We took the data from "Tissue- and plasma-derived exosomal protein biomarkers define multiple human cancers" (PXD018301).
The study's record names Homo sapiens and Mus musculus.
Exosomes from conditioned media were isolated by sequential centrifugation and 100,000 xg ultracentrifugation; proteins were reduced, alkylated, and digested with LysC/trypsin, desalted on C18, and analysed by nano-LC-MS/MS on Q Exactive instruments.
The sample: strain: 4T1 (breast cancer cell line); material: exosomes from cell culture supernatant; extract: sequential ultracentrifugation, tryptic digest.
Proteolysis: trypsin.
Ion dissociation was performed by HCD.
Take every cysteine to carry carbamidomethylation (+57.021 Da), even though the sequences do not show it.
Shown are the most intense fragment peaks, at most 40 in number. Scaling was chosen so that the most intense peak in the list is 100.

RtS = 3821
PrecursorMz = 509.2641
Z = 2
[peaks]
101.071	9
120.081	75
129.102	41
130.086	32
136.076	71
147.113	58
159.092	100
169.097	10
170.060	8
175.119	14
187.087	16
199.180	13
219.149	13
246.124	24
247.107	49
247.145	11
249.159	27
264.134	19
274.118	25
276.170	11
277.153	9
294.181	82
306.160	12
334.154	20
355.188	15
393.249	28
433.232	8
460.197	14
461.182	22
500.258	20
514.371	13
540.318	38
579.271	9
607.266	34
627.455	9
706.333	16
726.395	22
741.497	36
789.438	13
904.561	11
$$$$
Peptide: QYWFVFK, 99%
Mods: none | Theoretical neutral mass: 1016.5120 Da | Taxon: Mus musculus | Neutral mass: 1016.514 Da
Ions assigned: 101.071 is a1; 120.081 is imm F; 129.102 is y1-H2O; 130.086 is y1-NH3; 136.076 is imm Y; 147.113 is y1; 159.092 is imm W; 219.149 is FV-CO internal; 247.145 is FV internal; 264.134 is a2; 274.118 is b2-H2O; 276.170 is y2-H2O; 277.153 is y2-NH3; 294.181 is y2; 306.160 is WF-CO internal; 334.154 is WF internal; 355.188 is y5-NH3(2+); 393.249 is y3; 460.197 is b3-H2O; 461.182 is b3-NH3; 500.258 is parent-H2O(2+); 540.318 is y4; 607.266 is b4-H2O; 706.333 is b5-H2O; 726.395 is y5